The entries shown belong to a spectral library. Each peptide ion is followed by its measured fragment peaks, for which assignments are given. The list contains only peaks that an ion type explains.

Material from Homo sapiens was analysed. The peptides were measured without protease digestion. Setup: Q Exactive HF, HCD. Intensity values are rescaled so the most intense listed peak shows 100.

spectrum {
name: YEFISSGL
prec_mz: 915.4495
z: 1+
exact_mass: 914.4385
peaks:
- [86.0972,27] (imm. L/I)
- [120.0813,18] (imm. F)
- [136.0761,17] (imm. Y)
- [189.1239,8] (y2)
- [201.1241,6] (int IS)
- [233.1656,19] (int FI-CO)
- [261.1606,10] (int FI)
- [265.1190,13] (a2)
- [276.1564,7] (y3)
- [277.1190,8] (int EF)
- [293.1139,100] (b2)
- [345.1788,5] (y4-H2O)
- [348.1926,8] (int FIS)
- [363.1888,7] (y4)
- [440.1829,54] (b3)
}
Chance of being right: 0.99

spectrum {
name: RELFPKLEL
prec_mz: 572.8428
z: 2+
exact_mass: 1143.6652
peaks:
- [84.0454,8] (imm. E-H2O)
- [84.0816,40] (imm. K-NH3)
- [86.0973,100] (imm. L/I)
- [102.0558,11] (imm. E)
- [120.0814,26] (imm. F)
- [132.1024,24] (y1)
- [226.1557,30] (int PK)
- [243.1347,57] (y2-H2O)
- [261.1453,7] (y2)
- [399.2369,7] (b3)
- [433.7675,42] (b7-H2O++)
- [442.7727,27] (b7++)
- [507.2941,20] (b8++)
- [518.3124,10] (a4)
- [546.3054,67] (b4)
- [771.4535,35] (b6)
- [856.5438,8] (a7)
- [884.5352,9] (b7)
}
Chance of being right: 0.99

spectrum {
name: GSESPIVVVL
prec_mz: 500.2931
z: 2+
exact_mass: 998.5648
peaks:
- [70.0660,8] (imm. P)
- [72.0817,100] (imm. V)
- [86.0973,45] (imm. L/I)
- [102.0558,6] (imm. E)
- [117.0665,5] (a2)
- [127.0511,4] (b2-H2O)
- [132.1025,41] (y1)
- [145.0613,7] (b2)
- [171.1499,7] (int VV-CO)
- [183.1498,8] (int PI-CO)
- [199.1449,10] (int VV)
- [211.1450,12] (int PI)
- [231.1712,21] (y2)
- [256.0940,4] (b3-H2O)
- [298.1771,5] (int SPI)
- [310.2133,14] (int PIV)
- [397.2457,5] (int SPIV)
- [409.2817,6] (int PIVV)
- [571.2744,5] (b6)
- [652.3315,8] (b7-H2O)
- [670.3427,12] (b7)
- [751.3971,4] (b8-H2O)
- [769.4120,4] (b8)
}
Chance of being right: 0.99

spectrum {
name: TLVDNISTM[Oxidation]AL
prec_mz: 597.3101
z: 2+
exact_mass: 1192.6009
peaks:
- [86.0973,100] (imm. L/I)
- [132.1024,44] (y1)
- [187.1448,92] (a2)
- [191.0858,7] (int M[Oxidation]A-CO)
- [197.1291,9] (b2-H2O)
- [203.1398,30] (y2)
- [215.1399,64] (b2)
- [219.0803,9] (int M[Oxidation]A)
- [228.1351,8] (int NI)
- [249.0912,8] (int TM[Oxidation])
- [296.1981,6] (b3-H2O)
- [329.1471,9] (int VDN)
- [336.1242,8] (int STM[Oxidation])
- [350.1754,10] (y3)
- [407.1612,7] (int STM[Oxidation]A)
- [543.2781,9] (b5)
- [656.3632,12] (b6)
}
Chance of being right: 0.99